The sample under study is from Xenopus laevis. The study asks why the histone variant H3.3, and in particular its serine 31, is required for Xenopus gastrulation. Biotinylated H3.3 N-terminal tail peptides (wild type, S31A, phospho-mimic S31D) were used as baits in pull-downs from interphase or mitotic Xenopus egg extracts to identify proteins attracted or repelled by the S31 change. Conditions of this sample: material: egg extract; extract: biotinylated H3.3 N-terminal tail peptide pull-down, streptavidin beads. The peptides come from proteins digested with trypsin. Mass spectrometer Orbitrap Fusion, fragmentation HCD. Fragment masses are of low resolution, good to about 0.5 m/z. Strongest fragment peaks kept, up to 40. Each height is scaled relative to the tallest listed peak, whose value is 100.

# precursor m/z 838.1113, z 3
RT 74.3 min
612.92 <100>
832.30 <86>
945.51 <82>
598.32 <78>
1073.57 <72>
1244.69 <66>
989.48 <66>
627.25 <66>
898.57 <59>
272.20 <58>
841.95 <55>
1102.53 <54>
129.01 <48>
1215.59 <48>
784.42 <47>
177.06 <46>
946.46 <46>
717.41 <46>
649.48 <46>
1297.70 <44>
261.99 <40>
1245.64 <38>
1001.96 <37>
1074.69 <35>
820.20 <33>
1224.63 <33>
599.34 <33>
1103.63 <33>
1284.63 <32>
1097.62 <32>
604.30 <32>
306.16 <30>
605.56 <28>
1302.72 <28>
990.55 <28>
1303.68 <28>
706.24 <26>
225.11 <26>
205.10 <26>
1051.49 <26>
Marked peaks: 604.30 y5 | 605.56 y10++ | 649.48 y11++ | 706.24 y12++ | 717.41 y6 | 784.42 b13++ | 820.20 y14++ | 832.30 p-H2O+++ | 841.95 b14++ | 898.57 b15++ | 945.51 y8 | 946.46 y8 M+1 | 989.48 b8 | 990.55 b8 M+1 | 1073.57 y9 | 1074.69 y9 M+1 | 1102.53 b9 | 1103.63 b9 M+1 | 1215.59 b10 | 1297.70 y11 | 1302.72 b11 | 1303.68 b11 M+1
Best match: YRPQTLDDLISHQDILSTIQR
Certainty: high
Modifications: none | Calculated mass: 2511.3082 Da | Share of listed intensity explained: 56% | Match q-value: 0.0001 | From protein: Activator 1 subunit 5 (rfc5.L, Q7ZTM5) | Location: 21-41 | Taxon: Xenopus laevis | Precursor neutral mass: 2511.312 Da | Residues the ladder does not order: Y1-D7, S17-R21